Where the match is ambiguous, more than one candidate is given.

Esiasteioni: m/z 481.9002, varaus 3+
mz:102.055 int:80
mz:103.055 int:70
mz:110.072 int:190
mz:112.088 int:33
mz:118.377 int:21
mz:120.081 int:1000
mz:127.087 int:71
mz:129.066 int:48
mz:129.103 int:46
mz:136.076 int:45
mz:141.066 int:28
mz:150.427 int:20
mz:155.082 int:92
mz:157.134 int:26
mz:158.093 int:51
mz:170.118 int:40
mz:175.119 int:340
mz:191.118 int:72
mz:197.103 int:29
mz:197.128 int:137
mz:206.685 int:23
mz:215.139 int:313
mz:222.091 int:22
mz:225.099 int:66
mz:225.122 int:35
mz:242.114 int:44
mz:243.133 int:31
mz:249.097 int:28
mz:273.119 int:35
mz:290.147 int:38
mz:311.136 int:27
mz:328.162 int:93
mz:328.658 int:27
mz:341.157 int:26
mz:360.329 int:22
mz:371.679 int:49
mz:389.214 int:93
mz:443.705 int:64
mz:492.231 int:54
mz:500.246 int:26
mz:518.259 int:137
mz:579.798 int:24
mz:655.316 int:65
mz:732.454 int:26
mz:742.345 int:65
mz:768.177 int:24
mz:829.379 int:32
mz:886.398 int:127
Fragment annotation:
mz,ion
120.081,imm(F)
175.119,y1
215.139,a2
110.072,imm(H)
518.259,y4
886.398,y8
389.214,y3
328.162,y5^2
155.082,PG internal
102.055,a1
127.087,PG-28 internal
225.099,SH internal
655.316,y5
742.345,y6
443.705,y8^2
492.231,y9^2
158.093,y1-17
371.679,y6^2
242.114,PGS internal
290.147,y2
225.122,b2-18
273.119,y2-17
112.088,imm(R-17)
829.379,y7
243.133,b2
197.103,SH-28 internal
500.246,y4-18
Top hit: ELAFPGSSHEVDR
Match confidence: 0.99
Also possible: none close
Modifications: none; Chemical formula: C62H94N18O22; Explained intensity: 80%; Bonds covered: 10 of 12; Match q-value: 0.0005; Neutral mass: 1442.679 Da; Stretches of unproven order: E1-L2, A3-F4

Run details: The peptides come from proteins digested with trypsin. The peptide ions were fragmented by HCD.